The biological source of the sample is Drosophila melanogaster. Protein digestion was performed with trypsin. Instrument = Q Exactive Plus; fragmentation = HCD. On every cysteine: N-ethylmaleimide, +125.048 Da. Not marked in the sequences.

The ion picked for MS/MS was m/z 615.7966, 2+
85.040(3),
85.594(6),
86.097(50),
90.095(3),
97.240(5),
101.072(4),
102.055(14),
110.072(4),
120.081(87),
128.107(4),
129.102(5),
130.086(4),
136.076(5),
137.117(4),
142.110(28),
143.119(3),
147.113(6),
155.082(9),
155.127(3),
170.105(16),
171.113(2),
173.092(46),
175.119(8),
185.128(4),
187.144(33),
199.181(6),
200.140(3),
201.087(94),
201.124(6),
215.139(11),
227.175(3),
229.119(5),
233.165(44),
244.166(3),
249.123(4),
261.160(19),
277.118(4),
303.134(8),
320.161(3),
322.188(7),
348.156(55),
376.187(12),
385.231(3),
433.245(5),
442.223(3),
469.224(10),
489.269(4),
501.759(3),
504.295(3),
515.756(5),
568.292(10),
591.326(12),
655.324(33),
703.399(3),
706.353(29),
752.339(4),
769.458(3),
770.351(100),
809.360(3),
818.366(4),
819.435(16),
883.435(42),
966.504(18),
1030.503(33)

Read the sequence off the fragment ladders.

Neutral mass 1229.579 Da (precursor m/z 615.7966, 2+).

y ions read from the C-terminal end; the starting point is water plus a proton (19.018):
y1 175.119: +156.101 = R
y2 322.188: +147.069 = F
y3 469.224: +147.036 = M(+15.99)
y4 568.292: +99.068 = V
y5 655.324: +87.032 = S
y6 770.351: +115.027 = D
y7 883.435: +113.084 = L/I
y8 1030.503: +147.068 = F
The whole peptide (MH+) lies 200.08 above the last y ion, matching possibly A + E

b ions in order from the N-terminus, measured from a proton (1.007):
b2 201.087: +200.080 = possibly A + E
b3 348.156: +147.069 = F

Together the steps give <200.080>FLDSVM[Oxidation]FR, with each open stretch written as its mass. Mass does not tell L from I, so L stands for either.

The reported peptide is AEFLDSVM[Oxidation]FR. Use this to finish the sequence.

The gap of 200.080 is AE, calculated 200.080.
Its calculated mass is 1229.575 Da, and the precursor gives 1229.579.

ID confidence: confident
Marked peaks: 175.12 y1+ +R | 322.19 y2+ +F | 469.22 y3+ +M[Oxidation] | 568.29 y4+ +V | 655.32 y5+ +S | 770.35 y6+ +D | 883.44 y7+ +L | 442.22 y7++ | 1030.50 y8+ +F | 515.76 y8++ | 201.09 b2+ +AE | 348.16 b3+ +F | 504.30 y4-CH4SO+ | 591.33 y5-CH4SO+ | 706.35 y6-CH4SO+ | 752.34 y6-H2O+ | 819.44 y7-CH4SO+ | 966.50 y8-CH4SO+ | 173.09 a2+ | 320.16 a3+ | 201.12 internal LD-CO | 229.12 internal LD | 233.17 internal FL-CO | 249.12 internal EF-CO | 261.16 internal FL | 277.12 internal EF | 376.19 internal FLD | 86.10 imm(L/I) | 102.06 imm(E) | 120.08 imm(F)